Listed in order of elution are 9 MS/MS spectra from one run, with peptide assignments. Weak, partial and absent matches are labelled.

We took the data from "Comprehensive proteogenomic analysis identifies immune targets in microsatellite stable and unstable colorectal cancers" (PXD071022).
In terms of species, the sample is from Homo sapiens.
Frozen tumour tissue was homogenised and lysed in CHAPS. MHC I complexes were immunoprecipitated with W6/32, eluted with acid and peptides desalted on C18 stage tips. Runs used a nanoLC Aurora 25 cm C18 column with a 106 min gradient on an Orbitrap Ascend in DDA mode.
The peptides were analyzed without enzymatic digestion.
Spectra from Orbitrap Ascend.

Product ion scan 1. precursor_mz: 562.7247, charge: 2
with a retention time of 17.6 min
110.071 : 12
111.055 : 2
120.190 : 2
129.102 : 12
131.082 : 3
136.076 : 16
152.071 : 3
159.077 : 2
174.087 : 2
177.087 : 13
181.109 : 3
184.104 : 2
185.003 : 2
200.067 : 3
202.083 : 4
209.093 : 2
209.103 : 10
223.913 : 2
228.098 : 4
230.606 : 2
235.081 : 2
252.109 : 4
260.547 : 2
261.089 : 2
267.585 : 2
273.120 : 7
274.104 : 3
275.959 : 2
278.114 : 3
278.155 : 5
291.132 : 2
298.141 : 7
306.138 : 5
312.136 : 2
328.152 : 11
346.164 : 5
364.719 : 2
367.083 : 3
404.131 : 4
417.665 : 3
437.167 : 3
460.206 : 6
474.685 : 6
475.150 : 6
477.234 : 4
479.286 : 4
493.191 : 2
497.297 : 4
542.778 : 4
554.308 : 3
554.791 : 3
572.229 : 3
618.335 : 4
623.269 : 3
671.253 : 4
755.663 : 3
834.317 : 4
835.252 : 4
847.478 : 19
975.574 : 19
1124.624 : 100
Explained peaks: nothing assigned
Top candidate: none found

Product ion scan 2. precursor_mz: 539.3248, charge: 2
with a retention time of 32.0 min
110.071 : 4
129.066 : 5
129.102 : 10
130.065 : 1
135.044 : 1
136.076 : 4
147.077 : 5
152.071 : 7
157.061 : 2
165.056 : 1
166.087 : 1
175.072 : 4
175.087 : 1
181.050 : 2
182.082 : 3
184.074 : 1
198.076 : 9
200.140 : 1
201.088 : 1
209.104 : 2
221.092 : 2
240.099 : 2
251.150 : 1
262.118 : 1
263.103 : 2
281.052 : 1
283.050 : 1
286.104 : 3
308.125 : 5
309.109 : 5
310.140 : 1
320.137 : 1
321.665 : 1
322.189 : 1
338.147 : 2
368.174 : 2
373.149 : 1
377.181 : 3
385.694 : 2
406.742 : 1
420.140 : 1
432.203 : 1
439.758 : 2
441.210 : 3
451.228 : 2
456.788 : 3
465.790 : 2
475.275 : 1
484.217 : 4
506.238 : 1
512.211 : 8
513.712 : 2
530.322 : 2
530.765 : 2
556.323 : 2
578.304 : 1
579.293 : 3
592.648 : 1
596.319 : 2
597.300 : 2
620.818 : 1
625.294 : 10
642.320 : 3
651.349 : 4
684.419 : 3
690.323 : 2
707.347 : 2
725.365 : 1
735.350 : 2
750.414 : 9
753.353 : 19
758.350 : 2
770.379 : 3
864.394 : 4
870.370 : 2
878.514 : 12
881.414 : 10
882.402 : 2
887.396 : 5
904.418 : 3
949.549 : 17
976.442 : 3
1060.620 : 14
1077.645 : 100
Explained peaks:
mz,ion
166.087,y1
651.349,y5
750.414,y6
878.514,y7
439.758,y7 2+
949.549,y8
475.275,y8 2+
200.140,b2
456.788,b8 2+
530.322,precursor-H2O 2+
1077.645,precursor
Top candidate: KAKVTRVEF [high]
Chemical formula: C49H84N14O13
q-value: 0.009

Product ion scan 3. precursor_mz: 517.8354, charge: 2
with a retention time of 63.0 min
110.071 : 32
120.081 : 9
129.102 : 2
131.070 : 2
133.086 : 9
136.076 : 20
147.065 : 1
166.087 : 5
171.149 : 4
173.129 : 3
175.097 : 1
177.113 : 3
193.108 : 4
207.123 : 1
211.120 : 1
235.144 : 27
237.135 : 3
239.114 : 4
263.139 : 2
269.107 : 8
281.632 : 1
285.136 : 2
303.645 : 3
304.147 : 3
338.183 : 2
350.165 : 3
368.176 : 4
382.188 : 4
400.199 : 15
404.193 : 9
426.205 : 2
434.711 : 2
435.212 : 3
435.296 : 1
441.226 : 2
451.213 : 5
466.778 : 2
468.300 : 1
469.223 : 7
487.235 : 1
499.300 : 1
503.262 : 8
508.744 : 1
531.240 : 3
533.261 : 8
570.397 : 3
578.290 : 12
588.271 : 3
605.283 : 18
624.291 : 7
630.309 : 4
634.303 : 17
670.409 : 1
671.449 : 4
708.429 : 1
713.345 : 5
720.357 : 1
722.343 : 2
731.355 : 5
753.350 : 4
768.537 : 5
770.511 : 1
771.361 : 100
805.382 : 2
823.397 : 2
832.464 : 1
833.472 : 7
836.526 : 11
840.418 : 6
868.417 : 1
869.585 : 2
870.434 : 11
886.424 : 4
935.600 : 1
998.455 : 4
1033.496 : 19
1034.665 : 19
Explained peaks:
mz,ion
166.087,y1
708.429,y6
836.526,y7
935.600,y8
468.300,y8 2+
768.537,b7
869.585,b8
435.296,b8 2+
171.149,a2
1034.665,precursor
120.081,immonium F
Top candidate: VVKKSLITF [high]
Chemical formula: C50H87N11O12
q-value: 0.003
Likely co-fragmented peptide: YVHMVTHF, charge 2, m/z 517.25; its peaks: b2 263.139, b3 400.199, y3 404.193, y4 503.262, b4 531.240, b5 630.309, y5 634.303, b6 731.355, y6 771.361, b7 868.417, y7 870.434

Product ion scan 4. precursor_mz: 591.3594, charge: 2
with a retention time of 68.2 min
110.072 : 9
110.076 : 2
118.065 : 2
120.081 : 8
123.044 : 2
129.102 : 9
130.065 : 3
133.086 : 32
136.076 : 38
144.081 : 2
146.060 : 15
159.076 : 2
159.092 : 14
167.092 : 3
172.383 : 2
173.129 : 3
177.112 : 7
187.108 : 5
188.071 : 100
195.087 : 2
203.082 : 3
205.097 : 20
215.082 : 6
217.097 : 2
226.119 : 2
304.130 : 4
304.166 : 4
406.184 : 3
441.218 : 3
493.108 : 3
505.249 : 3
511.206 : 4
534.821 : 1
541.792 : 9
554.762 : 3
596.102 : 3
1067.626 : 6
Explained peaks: nothing assigned
Top candidate: none found

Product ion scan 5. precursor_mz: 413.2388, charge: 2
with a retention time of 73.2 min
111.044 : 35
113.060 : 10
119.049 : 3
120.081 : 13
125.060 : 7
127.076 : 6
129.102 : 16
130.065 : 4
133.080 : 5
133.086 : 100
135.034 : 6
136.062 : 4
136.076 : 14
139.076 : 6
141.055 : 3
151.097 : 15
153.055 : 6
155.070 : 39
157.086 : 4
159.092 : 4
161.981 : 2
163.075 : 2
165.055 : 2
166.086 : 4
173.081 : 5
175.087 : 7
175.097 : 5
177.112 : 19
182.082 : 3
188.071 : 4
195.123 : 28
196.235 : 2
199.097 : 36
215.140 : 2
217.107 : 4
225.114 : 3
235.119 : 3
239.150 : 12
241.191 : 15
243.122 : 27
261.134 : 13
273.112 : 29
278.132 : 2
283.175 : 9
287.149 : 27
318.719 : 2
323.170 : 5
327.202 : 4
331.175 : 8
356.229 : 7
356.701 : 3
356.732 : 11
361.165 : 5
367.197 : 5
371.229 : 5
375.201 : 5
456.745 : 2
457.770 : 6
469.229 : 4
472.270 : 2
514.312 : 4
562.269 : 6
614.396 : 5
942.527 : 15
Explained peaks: nothing assigned
Top candidate: unassigned

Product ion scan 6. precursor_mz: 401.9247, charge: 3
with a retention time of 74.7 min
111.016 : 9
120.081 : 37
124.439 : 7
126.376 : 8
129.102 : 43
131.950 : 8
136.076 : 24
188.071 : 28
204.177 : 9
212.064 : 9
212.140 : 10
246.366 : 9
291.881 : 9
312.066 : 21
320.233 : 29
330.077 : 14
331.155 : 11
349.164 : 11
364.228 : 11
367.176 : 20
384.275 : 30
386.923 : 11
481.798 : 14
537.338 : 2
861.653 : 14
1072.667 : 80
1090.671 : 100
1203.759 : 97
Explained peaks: nothing assigned
Top candidate: no peptide assigned

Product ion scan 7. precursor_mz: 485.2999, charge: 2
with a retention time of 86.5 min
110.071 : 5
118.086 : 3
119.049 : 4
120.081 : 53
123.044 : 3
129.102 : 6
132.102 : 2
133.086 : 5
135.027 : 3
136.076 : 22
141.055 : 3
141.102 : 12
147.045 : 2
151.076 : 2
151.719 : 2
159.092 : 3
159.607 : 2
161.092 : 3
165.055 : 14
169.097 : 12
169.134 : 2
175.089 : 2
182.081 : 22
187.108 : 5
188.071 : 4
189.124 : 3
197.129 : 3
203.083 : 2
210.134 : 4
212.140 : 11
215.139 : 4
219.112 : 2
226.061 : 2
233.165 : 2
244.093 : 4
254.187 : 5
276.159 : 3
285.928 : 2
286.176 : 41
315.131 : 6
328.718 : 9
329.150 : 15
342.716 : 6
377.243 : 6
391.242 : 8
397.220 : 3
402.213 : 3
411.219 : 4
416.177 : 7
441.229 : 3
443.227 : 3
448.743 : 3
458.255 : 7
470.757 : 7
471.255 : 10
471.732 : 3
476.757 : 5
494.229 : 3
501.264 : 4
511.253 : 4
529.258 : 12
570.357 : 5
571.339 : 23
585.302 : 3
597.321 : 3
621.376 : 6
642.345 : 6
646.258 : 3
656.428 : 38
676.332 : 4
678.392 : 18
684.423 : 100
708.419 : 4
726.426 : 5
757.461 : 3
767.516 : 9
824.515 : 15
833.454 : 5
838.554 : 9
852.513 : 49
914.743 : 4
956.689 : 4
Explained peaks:
mz,ion
118.086,y1
189.124,y2
286.176,y3
767.516,y7
838.554,y8
203.083,b2
458.255,b4
571.339,b5
684.423,b6
342.716,b6 2+
391.242,b7 2+
852.513,b8
441.229,b4-NH3
175.089,a2
656.428,a6
824.515,a8
Top candidate: MAVRLIPAV [high]
Chemical formula: C44H80N12O10S
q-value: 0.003

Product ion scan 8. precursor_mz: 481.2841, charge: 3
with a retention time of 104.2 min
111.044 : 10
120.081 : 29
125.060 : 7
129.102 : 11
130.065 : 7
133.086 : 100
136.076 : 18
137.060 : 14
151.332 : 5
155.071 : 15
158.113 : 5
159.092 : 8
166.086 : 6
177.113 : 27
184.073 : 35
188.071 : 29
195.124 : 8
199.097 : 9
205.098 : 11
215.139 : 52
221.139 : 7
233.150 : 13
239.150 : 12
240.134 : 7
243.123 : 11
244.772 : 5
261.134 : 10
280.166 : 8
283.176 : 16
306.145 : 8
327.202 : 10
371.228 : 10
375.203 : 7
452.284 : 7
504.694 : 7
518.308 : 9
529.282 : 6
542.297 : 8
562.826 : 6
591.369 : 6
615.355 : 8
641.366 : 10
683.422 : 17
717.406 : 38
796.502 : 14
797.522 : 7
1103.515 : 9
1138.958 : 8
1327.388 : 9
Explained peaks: nothing assigned
Top candidate: unknown

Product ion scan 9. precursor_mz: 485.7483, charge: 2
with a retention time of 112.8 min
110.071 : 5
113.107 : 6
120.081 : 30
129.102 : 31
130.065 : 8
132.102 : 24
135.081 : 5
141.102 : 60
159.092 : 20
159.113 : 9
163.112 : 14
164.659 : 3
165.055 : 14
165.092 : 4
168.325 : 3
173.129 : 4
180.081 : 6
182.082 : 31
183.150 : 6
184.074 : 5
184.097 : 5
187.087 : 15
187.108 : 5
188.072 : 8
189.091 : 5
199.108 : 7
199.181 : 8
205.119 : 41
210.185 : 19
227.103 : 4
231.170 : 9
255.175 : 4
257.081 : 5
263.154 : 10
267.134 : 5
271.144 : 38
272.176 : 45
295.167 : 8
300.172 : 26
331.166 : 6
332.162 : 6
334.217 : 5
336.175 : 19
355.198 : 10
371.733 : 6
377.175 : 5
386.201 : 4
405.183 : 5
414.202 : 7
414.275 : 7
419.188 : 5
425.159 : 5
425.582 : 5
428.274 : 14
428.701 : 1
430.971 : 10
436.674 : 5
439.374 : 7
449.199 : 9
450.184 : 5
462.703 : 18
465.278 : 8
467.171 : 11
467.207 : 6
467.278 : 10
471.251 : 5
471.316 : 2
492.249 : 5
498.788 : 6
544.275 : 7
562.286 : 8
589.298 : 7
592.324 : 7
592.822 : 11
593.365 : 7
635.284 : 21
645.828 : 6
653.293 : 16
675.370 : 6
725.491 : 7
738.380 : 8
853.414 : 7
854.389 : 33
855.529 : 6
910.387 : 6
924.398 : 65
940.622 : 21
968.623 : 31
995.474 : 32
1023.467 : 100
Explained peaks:
mz,ion
205.119,y2
465.278,y4
332.162,b3
419.188,b4
653.293,b6
853.414,b8
187.108,y2-H2O
635.284,b6-H2O
120.081,immonium F
Top candidate: SPFSSFISV [high]
Chemical formula: C46H67N9O14
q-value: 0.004